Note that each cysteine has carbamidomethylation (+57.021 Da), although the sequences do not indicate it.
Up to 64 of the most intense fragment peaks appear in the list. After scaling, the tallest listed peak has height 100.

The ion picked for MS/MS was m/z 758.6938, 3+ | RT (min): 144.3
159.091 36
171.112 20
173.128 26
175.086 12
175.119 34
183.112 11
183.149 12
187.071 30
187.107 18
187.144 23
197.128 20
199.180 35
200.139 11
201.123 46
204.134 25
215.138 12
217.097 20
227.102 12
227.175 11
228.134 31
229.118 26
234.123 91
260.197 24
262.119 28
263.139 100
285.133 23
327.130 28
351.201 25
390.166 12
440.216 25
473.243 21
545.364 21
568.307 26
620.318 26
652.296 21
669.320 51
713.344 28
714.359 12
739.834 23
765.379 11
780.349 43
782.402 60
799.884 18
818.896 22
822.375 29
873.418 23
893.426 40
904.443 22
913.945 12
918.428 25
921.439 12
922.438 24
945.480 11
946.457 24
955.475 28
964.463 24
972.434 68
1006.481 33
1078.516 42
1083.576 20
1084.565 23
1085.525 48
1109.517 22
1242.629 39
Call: NFGEEVDDGN[+0.9840]LKELFSQFGK
Estimated probability: 0.45
Runners-up: NFGEEVDDGNLKELFSQFGK via the M+1 peak (0.20); other (0.35)
Either deamidation, or the instrument picked a heavier isotope.
Measured neutral mass: 2273.060 Da
Fragment assignments, taking the likeliest candidate: 204.13 (y(2)); 351.20 (y(3)); 955.48 (y(8)); 1083.58 (y(9)); 799.88 (y(14)^2); 913.95 (y(16)^2); 262.12 (b(2)); 187.11 (y(2)-NH3); 234.12 (a(2))

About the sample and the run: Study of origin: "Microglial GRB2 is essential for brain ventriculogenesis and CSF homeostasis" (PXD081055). Taxon: Mus musculus. Sample conditions: material: whole brain; genotype: microglia-specific Grb2 knockout (Cx3cr1-Cre Grb2 fl/fl); health: hydrocephalus. Enzymatic digestion was performed using trypsin. Spectra were recorded on Q Exactive Plus using HCD fragmentation.